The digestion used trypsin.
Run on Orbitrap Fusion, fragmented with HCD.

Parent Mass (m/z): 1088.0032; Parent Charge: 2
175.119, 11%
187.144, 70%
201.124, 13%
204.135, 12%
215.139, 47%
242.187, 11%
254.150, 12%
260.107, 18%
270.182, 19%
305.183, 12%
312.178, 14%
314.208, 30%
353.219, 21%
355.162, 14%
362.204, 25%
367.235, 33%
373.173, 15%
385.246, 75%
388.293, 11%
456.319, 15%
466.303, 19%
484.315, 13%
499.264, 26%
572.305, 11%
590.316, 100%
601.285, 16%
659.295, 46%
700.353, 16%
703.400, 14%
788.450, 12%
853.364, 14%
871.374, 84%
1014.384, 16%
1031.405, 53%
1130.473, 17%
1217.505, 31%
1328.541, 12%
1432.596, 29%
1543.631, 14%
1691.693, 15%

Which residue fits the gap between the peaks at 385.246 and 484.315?
Gap: 99.069 | Match: valine (V) | Residue mass: 99.068

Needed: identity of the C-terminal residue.
It is lysine (K).

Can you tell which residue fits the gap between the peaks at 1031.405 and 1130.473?
Observed 99.068, residue mass 99.068, matched to valine (V).

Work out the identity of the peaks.
187.14 a2, 204.14 y2, 215.14 b2, 260.11 int(MQ), 270.18 int(LGV), 305.18 y3, 362.20 y4, 367.24 b4-18, 385.25 b4, 456.32 a5, 466.30 b5-18, 484.32 b5, 499.26 y5, 659.30 y6, 853.36 y8-18, 871.37 y8, 1014.38 y9-17, 1031.41 y9, 1130.47 y10, 1217.51 y11, 1328.54 y12-17, 1432.60 y13, 1543.63 y14-17, 1691.69 y15

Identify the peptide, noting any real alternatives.
- TILGVMQSQSVC(+57.02)PDC(+57.02)HGTGK, probability 0.99

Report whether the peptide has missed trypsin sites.
Missed cleavages: none.

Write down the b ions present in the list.
b2, b4 and b5.

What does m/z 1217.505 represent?
The annotation at m/z 1217.505 is y11, which stands for the last 11 residues (SVCPDCHGTGK), charge 1+.

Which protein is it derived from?
Chaperone protein DnaJ (dnaJ, Q8RH03), residues 192 to 211.